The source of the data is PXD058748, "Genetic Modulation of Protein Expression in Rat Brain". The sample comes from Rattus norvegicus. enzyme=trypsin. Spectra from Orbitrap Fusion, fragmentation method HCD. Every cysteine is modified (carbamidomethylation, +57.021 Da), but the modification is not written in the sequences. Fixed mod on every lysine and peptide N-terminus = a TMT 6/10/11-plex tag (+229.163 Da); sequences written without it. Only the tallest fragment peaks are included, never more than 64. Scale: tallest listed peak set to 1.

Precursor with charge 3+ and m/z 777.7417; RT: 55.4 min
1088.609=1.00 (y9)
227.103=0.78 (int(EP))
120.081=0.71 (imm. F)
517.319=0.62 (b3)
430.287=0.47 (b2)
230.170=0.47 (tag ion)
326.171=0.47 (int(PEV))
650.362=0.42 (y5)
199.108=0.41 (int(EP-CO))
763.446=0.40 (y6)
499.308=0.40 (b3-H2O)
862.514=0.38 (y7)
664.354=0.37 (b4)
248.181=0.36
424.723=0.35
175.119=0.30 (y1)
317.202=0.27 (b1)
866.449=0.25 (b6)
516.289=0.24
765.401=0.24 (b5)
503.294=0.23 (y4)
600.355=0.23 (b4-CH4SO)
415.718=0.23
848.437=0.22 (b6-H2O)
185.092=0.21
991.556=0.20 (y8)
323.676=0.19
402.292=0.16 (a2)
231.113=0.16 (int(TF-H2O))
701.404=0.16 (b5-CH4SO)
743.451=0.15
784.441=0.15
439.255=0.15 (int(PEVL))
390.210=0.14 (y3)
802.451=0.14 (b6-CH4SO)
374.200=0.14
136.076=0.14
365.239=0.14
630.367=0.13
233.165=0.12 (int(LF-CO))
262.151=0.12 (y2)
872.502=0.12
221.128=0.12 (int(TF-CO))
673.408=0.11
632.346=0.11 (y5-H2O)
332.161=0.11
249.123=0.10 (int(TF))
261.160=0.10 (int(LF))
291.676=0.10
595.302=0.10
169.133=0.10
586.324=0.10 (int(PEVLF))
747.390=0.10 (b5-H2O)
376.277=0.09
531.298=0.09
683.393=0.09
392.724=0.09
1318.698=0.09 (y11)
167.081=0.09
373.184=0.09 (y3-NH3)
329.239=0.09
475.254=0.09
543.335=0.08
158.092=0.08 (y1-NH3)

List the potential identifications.
SISM[Oxidation]TTFTEPEVLFLQSR - 99%

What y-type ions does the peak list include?
y1, y2, y3, y4, y5, y6, y7, y8, y9 and y11.